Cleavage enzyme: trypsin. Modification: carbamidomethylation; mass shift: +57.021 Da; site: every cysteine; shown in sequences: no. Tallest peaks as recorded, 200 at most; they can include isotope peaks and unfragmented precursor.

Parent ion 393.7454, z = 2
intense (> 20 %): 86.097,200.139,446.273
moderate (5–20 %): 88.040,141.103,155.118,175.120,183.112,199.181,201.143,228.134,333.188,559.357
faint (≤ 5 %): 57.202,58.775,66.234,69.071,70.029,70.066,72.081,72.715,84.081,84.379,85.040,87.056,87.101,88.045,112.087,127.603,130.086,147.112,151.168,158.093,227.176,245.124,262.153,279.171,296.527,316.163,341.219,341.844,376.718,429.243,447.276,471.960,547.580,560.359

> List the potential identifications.
1) NIILASR, 99%

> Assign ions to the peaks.
y1 (175.120); y2 (262.153); y3 (333.188); y4 (446.273); y5 (559.357); b2 (228.134); b3 (341.219); y1-NH3 (158.093); y2-NH3 (245.124); y3-NH3 (316.163); y4-NH3 (429.243); a1 (87.056); a2 (200.139); int. II-CO (199.181); int. II (227.176); imm(L/I) (86.097); imm(R-NH3) (112.087); imm(L/I) isotope (87.101); a2 isotope (201.143); y4 isotope (447.276); y5 isotope (560.359)

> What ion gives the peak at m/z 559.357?
m/z 559.357 is assigned as y5, that is, the last 5 residues (ILASR), charge 1+.

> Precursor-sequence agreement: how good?
By calculation the m/z is 393.7452, which means an error of +0.4 ppm.

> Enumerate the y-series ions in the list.
y1, y2, y3, y4 and y5.

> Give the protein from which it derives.
Saccharopine dehydrogenase (B0X64_08450, A0A2A6UY84, Helicobacter pylori), residues 29 to 35; number of other genes with the same peptide: 36.